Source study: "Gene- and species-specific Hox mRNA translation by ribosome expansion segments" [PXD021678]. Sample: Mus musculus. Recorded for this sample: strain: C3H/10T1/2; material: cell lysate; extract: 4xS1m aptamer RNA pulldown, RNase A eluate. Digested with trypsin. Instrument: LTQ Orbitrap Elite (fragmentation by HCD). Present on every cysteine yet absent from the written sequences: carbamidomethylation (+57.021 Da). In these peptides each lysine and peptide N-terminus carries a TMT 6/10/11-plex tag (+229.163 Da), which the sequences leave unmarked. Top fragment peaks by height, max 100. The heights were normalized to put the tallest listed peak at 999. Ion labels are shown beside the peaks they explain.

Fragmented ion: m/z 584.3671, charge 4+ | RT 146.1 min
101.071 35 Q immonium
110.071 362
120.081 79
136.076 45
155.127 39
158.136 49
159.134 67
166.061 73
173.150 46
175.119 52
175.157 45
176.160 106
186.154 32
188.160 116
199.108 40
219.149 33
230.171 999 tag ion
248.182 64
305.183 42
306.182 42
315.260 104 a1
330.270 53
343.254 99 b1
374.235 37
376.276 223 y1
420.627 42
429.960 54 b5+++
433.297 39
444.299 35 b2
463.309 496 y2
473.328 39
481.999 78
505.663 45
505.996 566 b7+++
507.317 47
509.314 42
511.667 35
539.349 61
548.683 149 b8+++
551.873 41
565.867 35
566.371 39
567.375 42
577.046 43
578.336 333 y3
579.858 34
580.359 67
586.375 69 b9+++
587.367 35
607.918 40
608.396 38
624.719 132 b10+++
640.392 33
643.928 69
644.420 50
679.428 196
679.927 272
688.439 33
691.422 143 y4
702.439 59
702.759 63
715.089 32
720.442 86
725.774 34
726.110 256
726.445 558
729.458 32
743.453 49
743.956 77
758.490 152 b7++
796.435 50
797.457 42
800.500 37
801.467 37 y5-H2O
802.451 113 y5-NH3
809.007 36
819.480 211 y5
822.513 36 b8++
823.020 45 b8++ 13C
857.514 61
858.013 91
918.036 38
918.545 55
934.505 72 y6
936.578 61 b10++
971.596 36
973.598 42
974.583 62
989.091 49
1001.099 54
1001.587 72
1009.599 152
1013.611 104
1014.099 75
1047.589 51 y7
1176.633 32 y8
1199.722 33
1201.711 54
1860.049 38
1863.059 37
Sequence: ITKKELDQLDSK
Estimated confidence: confident
Calculated monoisotopic mass: 2333.4341 Da; Explained intensity: 44%; Backbone bonds with an ion: 10 of 11; Observed mass: 2333.439 Da; Residues the ladder does not order: none